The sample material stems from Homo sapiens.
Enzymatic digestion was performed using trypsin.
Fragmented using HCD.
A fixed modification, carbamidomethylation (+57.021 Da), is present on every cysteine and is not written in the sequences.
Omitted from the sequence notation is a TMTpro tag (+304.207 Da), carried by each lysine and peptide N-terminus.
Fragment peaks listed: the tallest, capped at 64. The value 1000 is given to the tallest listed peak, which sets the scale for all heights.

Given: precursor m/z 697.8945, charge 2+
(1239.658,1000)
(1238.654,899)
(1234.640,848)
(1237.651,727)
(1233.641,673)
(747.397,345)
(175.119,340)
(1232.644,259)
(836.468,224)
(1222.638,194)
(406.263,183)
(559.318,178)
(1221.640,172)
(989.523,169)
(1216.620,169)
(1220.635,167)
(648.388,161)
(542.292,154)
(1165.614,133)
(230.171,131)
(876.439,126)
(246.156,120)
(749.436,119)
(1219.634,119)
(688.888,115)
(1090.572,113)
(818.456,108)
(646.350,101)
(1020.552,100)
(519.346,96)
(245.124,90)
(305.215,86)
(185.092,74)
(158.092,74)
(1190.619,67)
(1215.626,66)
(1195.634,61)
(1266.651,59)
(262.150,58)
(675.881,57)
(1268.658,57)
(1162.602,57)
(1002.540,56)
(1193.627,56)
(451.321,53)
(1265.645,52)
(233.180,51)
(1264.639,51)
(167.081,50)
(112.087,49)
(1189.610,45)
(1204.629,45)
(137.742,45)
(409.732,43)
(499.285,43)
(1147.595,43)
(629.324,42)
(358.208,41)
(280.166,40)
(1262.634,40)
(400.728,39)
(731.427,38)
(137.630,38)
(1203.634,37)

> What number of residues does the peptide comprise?
Residue count: 10.

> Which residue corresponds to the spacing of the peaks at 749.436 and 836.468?
Peak-to-peak difference 87.032; matches serine (S), residue mass 87.032.

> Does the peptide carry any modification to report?
None.

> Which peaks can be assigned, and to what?
y1	175.12
y2	262.15
y5	559.32
y5^2+	280.17
y6	646.35
y7	747.40
y8	876.44
y9	989.52
b1	406.26
b2	519.35
b3	648.39
b4	749.44
b5	836.47
b7	1020.55
y1-NH3	158.09
y2-NH3	245.12
y3-NH3	358.21
y5-NH3	542.29
y6-NH3	629.32
b4-H2O	731.43
b5-H2O	818.46
b7-H2O	1002.54
prec-H2O^2+	688.89
immonium R-NH3	112.09
tag ion	305.22

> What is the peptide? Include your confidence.
TIETSPSLSR - confident

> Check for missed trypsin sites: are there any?
Zero.

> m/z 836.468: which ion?
m/z 836.468 is identified as b5, representing the first 5 residues (TIETS), charge 1+.